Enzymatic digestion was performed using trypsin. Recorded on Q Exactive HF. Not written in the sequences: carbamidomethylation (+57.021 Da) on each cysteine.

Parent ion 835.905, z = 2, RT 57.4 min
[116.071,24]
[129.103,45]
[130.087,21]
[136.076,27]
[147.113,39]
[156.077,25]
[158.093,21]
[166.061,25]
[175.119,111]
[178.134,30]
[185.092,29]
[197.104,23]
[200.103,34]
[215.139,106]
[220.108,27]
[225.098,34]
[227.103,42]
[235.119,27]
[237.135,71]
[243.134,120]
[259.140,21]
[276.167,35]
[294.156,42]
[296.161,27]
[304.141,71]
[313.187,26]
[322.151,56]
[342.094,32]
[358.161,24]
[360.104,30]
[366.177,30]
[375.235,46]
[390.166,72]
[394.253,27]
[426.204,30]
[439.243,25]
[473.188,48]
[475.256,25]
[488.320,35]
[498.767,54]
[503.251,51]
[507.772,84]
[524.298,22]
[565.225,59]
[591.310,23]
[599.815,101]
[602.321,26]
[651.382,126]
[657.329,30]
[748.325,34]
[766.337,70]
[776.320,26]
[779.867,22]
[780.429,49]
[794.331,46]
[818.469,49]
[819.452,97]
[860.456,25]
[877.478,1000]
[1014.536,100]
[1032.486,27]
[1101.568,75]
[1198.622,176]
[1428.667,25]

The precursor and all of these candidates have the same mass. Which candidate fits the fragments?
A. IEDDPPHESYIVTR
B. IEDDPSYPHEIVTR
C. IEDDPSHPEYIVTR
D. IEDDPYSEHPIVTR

It is C, IEDDPSHPEYIVTR.

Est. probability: 99%
Assigned peaks:
175.119 → y1
276.167 → y2
375.235 → y3
488.320 → y4
651.382 → y5
780.429 → y6
877.478 → y7
439.243 → y7^2+
1014.536 → y8
507.772 → y8^2+
1101.568 → y9
1198.622 → y10
599.815 → y10^2+
657.329 → y11^2+
1428.667 → y12
243.134 → b2
358.161 → b3
473.188 → b4
794.331 → b7
158.093 → y1-NH3
259.140 → y2-NH3
860.456 → y7-NH3
498.767 → y8-H2O^2+
776.320 → b7-H2O
215.139 → a2
766.337 → a7
185.092 → int. PS
197.104 → int. SH-CO
225.098 → int. SH
227.103 → int. PE
235.119 → int. HP
304.141 → int. PSH-H2O
322.151 → int. PSH
342.094 → int. EDD-H2O
360.104 → int. EDD
390.166 → int. PEY
503.251 → int. PEYI
602.321 → int. PEYIV
136.076 → imm(Y)